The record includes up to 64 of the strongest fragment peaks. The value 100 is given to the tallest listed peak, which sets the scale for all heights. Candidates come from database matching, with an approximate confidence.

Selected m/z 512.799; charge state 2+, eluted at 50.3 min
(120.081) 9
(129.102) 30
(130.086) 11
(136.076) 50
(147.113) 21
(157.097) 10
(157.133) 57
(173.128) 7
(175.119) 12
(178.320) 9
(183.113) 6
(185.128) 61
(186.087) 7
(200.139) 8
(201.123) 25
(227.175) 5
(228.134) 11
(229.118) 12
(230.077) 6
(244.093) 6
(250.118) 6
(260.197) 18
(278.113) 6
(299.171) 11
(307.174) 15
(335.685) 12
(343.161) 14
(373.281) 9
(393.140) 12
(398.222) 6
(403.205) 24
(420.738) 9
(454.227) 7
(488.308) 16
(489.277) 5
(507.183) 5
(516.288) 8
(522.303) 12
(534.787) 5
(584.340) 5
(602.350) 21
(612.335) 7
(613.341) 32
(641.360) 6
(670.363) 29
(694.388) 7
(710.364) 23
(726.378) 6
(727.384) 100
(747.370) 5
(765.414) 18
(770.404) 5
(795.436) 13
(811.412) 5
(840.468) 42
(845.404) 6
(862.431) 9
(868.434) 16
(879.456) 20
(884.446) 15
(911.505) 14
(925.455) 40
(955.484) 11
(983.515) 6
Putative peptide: LALGGPIGNGR (0.75); or LALGGPLGNGR (0.25)
What each peak is, taking the likeliest candidate:
- y8, 727.384
- b2, 185.128
- a2, 157.133
- y9, 840.468
- y6, 613.341
- y7, 670.363
- y4, 403.205
- y8-NH3, 710.364
- y6^2, 307.174
- y10, 911.505
- y7^2, 335.685
- y1, 175.119
- LGG internal, 228.134
- y9^2, 420.738
- y5, 516.288
Apparently also in the isolation window: LANEKPKGETVNYNDLLK, charge 4, m/z 512.28; its peaks: y1 147.113, y2 260.197, b3 299.171, y3 373.281, y4 488.308, y5 602.350, y6 765.414, y7 879.456

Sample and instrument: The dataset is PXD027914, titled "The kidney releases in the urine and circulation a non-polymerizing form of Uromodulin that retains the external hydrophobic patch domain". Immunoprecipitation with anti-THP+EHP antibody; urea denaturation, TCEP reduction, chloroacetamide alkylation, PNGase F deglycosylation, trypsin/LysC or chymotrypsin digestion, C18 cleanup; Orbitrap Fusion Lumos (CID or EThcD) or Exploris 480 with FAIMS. Sample details: organism: Homo sapiens; method: Orbitrap Fusion Lumos, trypsin digest, EThcD. The peptides come from proteins digested with trypsin. Fragmentation method: HCD.